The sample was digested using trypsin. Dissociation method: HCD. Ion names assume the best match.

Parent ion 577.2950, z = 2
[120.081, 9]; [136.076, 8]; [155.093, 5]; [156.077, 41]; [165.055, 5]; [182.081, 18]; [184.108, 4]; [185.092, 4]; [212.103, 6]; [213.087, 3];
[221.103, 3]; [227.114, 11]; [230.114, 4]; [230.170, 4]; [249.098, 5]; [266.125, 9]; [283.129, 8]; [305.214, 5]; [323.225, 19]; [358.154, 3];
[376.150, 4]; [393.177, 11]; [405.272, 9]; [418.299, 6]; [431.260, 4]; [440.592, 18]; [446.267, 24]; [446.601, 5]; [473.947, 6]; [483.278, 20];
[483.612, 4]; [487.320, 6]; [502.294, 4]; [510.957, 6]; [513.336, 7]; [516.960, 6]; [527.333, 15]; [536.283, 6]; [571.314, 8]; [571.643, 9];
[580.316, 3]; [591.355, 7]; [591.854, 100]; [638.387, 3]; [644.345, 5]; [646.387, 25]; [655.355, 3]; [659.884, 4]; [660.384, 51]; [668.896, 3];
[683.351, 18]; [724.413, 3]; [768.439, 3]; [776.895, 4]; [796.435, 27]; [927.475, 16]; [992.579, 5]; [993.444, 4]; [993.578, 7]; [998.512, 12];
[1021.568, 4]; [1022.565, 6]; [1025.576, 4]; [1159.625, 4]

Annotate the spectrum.
156.077 is y1, 227.114 is y2, 358.154 is y3, 536.283 is b2, 683.351 is b3, 796.435 is b4, 927.475 is b5, 998.512 is b6, 655.355 is a3, 768.439 is a4, 120.081 is immonium F, 305.214 is whole tag

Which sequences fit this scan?
[TMTpro]-AC[Carbamidomethyl]FLMAH
Confidence in the match: 0.95

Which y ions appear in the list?
y1, y2 and y3.

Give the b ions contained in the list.
b2, b3, b4, b5 and b6.

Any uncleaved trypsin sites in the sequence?
No.

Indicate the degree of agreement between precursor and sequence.
We calculate m/z 577.2945, so the error is +0.9 ppm.